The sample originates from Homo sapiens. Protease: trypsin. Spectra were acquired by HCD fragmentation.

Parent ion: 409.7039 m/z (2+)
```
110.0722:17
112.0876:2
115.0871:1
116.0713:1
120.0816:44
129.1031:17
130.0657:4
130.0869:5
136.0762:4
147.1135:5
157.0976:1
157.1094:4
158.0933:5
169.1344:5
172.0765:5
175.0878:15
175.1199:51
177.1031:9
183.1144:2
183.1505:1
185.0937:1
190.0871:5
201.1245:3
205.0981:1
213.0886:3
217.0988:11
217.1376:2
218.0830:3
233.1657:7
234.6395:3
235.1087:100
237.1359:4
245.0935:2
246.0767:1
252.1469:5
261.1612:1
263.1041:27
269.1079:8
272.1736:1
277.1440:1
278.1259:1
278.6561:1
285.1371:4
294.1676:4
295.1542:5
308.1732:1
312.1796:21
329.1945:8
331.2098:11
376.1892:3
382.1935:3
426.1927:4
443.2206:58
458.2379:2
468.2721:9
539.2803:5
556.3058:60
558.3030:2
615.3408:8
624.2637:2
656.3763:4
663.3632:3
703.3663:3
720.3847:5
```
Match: DFLMHR (0.60); else DFIMHR (0.35)
Measured neutral mass: 817.393 Da
Fragment matches for the first candidate: a2 (235.1087), y4 (556.3058), y3 (443.2206), y1 (175.1199), F immonium (120.0816), b2 (263.1041), y2 (312.1796), H immonium (110.0722), internal MH (269.1079), internal FL-CO (233.1657), y4-NH3 (539.2803), y1-NH3 (158.0933), y2-NH3 (295.1542), y2-H2O (294.1676), y1-H2O (157.1094), y3-NH3 (426.1927), internal LMH (382.1935), b3 (376.1892), b2-H2O (245.0935), R-NH3 immonium (112.0876), internal FL (261.1612), y4(2+) (278.6561)